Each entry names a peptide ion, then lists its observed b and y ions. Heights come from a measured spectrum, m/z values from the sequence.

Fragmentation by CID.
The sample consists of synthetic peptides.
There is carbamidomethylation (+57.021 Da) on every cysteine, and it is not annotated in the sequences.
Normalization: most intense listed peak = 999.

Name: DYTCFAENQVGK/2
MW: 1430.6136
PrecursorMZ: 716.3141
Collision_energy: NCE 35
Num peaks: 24
204.13 78 y2
279.10 150 b2
303.20 271 y3
373.20 118 y7^2+
380.15 182 b3
431.26 201 y4
526.75 280 y9^2+
540.18 135 b4
545.30 753 y5
577.27 810 y10^2+
658.80 694 y11^2+
674.35 896 y6
687.24 832 b5
745.38 999 y7
758.28 308 b6
887.32 385 b7
892.45 899 y8
1001.37 108 b8
1052.48 583 y9
1129.43 255 b9
1153.53 274 y10
1228.49 833 b10
1285.52 202 b11
1316.59 4 y11

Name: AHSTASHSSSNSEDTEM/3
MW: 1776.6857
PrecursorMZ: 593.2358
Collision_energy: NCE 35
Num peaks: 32
199.10 3 b4^2+
209.10 8 b2
279.10 58 y2
296.14 3 b3
380.15 43 y3
390.18 6 b8^2+
397.18 2 b4
433.69 5 b9^2+
468.22 8 b5
477.21 34 b10^2+
495.18 250 y4
534.23 107 b11^2+
555.25 3 b6
577.74 68 b12^2+
624.22 14 y5
642.27 281 b13^2+
691.26 20 y13^2+
692.31 5 b7
699.78 371 b14^2+
711.25 18 y6
741.79 238 y14^2+
750.30 999 b15^2+
779.34 4 b8
825.29 5 y7
866.38 2 b9
912.33 3 y8
953.41 1 b10
999.36 1 y9
1067.45 3 b11
1086.39 1 y10
1154.48 1 b12
1283.52 1 b13

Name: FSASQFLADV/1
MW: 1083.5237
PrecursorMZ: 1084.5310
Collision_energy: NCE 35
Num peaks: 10
417.23 14 y4
521.24 44 b5
564.30 66 y5
668.30 69 b6
692.36 18 y6
781.39 264 b7
850.43 30 y8
852.43 368 b8
937.46 24 y9
967.45 999 b9

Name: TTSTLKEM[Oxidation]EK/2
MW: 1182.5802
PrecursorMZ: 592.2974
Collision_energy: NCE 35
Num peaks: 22
203.10 96 b2
276.16 63 y2
290.13 63 b3
381.21 30 b7^2+
391.18 29 b4
397.21 42 y6^2+
423.19 190 y3
447.73 119 y7^2+
454.72 50 b8^2+
491.25 999 y8^2+
504.27 111 b5
519.24 105 b9^2+
541.77 400 y9^2+
552.23 375 y4
632.36 43 b6
680.33 352 y5
761.40 120 b7
793.41 287 y6
894.46 620 y7
908.44 104 b8
981.49 439 y8
1037.48 207 b9

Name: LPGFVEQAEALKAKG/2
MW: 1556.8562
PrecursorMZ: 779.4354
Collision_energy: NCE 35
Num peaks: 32
268.17 17 b3
275.17 88 y3
403.27 154 y4
415.23 57 b4
458.27 8 y9^2+
514.30 89 b5
516.35 68 y5
522.79 16 y10^2+
572.32 26 y11^2+
587.39 162 y6
642.35 45 b12^2+
643.34 76 b6
645.86 55 y12^2+
674.37 325 y13^2+
677.87 374 b13^2+
716.43 137 y7
722.89 997 y14^2+
741.92 999 b14^2+
771.40 168 b7
787.47 84 y8
842.44 67 b8
915.53 151 y9
971.48 148 b9
1042.52 257 b10
1044.57 399 y10
1143.64 259 y11
1155.60 402 b11
1283.70 118 b12
1290.71 34 y12
1347.73 138 y13
1354.74 168 b13
1444.78 10 y14

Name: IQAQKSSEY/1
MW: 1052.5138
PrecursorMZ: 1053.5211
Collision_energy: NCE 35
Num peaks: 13
311.12 27 y2
313.19 37 b3
398.16 8 y3
441.25 195 b4
485.19 10 y4
569.34 198 b5
613.28 452 y5
656.37 379 b6
741.34 135 y6
743.40 218 b7
812.38 595 y7
872.45 999 b8
940.44 19 y8

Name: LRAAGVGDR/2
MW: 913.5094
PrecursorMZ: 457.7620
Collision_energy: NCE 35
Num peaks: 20
175.12 498 y1
235.15 26 b5^2+
252.13 8 y5^2+
270.19 135 b2
290.15 17 y2
313.19 50 b7^2+
323.17 22 y7^2+
341.23 75 b3
347.17 69 y3
401.22 186 y8^2+
412.27 136 b4
446.24 489 y4
469.29 128 b5
503.26 146 y5
568.36 170 b6
574.29 176 y6
625.38 79 b7
645.33 582 y7
740.40 999 b8
801.43 283 y8

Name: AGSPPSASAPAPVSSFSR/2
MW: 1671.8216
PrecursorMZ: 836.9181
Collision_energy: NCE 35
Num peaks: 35
262.15 2 y2
313.15 4 b4
409.22 5 y3
410.20 5 b5
474.25 2 y9^2+
496.25 12 y4
497.24 17 b6
553.29 3 y11^2+
568.27 59 b7
583.28 56 y5
632.32 2 y13^2+
655.30 50 b8
680.85 13 y14^2+
682.35 2 y6
726.34 149 b9
729.37 999 y15^2+
772.89 94 y16^2+
779.40 112 y7
801.40 15 y17^2+
823.39 7 b10
850.44 14 y8
894.43 52 b11
947.49 424 y9
991.48 1 b12
1018.53 120 y10
1090.55 28 b13
1105.56 160 y11
1176.60 46 y12
1177.58 23 b14
1263.63 17 y13
1264.62 9 b15
1360.69 46 y14
1411.69 11 b16
1457.74 3 y15
1498.72 6 b17